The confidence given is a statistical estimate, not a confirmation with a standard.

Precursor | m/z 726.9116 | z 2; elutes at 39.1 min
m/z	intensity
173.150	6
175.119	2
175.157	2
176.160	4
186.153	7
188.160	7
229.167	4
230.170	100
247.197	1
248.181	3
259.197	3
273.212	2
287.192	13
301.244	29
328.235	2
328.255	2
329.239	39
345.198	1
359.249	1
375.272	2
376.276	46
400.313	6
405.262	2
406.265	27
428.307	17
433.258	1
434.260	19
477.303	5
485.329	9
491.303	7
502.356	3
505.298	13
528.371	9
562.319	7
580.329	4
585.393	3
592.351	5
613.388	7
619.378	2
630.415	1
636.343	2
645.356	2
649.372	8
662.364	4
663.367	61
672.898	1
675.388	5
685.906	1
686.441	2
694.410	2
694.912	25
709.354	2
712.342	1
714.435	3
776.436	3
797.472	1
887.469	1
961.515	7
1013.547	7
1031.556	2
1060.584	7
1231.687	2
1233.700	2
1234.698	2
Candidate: [TMT6plex]-VVGQTM[Oxidation]TDK[TMT6plex] (confidence 0.99)
Chemical formula: C56[13C]8H111N13[15N]2O20S
Monoisotopic mass: 1451.8060 Da
Error: +1.8 ppm
Explained intensity: 57%
Bonds covered: 8 of 8
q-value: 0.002
Neutral mass: 1451.809 Da
Residues whose order the peaks leave open: none
What each peak is: 230.170 intact tag | 301.244 a1 | 329.239 b1 | 359.249 y1-NH3 | 376.276 y1 | 400.313 a2 | 428.307 b2 | 485.329 b3 | 491.303 y2 | 585.393 a4 | 592.351 y3 | 613.388 b4 | 675.388 y4-CH4SO | 686.441 a5 | 694.912 precursor-CH4SO++ | 714.435 b5 | 776.436 y5-CH4SO | 797.472 b6-CH4SO | 961.515 y7-CH4SO | 1013.547 b8-CH4SO | 1060.584 y8-CH4SO

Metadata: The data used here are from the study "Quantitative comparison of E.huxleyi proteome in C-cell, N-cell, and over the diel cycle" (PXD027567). Species sampled: Emiliania huxleyi. Digestion protease: trypsin. Acquisition details: instrument Q Exactive HF, fragmentation HCD.